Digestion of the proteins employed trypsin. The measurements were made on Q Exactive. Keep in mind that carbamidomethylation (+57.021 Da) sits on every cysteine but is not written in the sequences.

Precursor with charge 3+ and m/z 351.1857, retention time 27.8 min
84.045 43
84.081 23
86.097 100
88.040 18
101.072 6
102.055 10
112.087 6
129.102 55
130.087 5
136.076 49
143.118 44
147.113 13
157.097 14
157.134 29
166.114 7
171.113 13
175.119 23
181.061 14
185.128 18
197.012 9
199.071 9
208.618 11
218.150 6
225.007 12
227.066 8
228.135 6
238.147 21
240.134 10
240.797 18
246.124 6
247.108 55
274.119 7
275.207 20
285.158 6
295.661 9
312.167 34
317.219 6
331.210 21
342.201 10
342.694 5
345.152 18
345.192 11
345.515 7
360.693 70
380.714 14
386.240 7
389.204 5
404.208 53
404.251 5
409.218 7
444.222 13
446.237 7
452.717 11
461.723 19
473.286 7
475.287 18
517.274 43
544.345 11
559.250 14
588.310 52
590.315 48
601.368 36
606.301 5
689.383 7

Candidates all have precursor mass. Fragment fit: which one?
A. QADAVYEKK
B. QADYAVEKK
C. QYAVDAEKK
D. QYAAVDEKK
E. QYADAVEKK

Choose C, QYAVDAEKK. How many b and y ions does each candidate match? 3 for A, 3 for B, 10 for C, 6 for D and 6 for E.

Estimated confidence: very strong
What each peak is: 147.113 = y1, 275.207 = y2, 404.251 = y3, 475.287 = y4, 238.147 = y4++, 590.315 = y5, 295.661 = y5++, 689.383 = y6, 345.192 = y6++, 380.714 = y7++, 129.102 = y1-H2O, 130.087 = y1-NH3, 386.240 = y3-H2O, 274.119 = b2-H2O, 345.152 = b3-H2O, 444.222 = b4-H2O, 559.250 = b5-H2O, 101.072 = a1, 84.045 = E-H2O immonium, 84.081 = K-NH3 immonium, 88.040 = D immonium, 102.055 = E immonium, 136.076 = Y immonium